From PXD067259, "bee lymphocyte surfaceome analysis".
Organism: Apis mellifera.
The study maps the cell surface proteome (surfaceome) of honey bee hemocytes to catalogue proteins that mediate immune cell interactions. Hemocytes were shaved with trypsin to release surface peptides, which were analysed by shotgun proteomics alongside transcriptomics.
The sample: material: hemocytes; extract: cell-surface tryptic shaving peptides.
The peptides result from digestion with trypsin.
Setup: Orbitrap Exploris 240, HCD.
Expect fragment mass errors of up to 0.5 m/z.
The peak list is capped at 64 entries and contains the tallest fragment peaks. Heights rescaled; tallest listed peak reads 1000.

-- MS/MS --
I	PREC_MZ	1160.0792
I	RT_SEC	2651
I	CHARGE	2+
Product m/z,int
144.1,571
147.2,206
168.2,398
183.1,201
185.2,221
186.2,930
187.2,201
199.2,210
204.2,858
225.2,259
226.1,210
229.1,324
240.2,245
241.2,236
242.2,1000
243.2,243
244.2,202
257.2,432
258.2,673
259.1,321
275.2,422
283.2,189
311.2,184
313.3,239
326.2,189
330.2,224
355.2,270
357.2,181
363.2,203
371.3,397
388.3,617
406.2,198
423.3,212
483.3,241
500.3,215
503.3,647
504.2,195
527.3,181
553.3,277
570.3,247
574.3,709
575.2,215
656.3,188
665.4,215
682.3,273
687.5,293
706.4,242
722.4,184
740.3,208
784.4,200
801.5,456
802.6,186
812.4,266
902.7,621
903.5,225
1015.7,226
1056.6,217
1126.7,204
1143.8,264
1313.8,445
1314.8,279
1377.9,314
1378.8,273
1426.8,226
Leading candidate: LQEENNTLSM(+15.99)QLTNLADLQK (confidence 0.99)
Calculated mass: 2318.1424 Da | Precursor error: +0.6 ppm | Intensity explained: 47% | Bonds covered: 14 of 19 | Protein: Kinectin isoform X1 (LOC409414, A0A7M7L2R2) | Measured neutral mass: 2318.144 Da | Order not shown by the fragments: L1-Q2, N5-L8, S9-M10
Assignments:
ion	m/z
y1 +K	147.2
y2 +Q	275.2
y3 +L	388.3
y4 +D	503.3
y5 +A	574.3
y6 +L	687.5
y7 +N	801.5
y8 +T	902.7
y9 +L	1015.7
y10 +Q	1143.8
y12 +SM(+15.99)	1377.9
b2 +LQ	242.2
b3 +E	371.3
b4 +E	500.3
y2-H2O	257.2
y2-NH3	258.2
y7-NH3	784.4
b2-NH3	225.2
b4-NH3	483.3
b7-NH3	812.4
y4 iso1	504.2
y5 iso1	575.2
y7 iso1	802.6
y8 iso1	903.5
y12 iso1	1378.8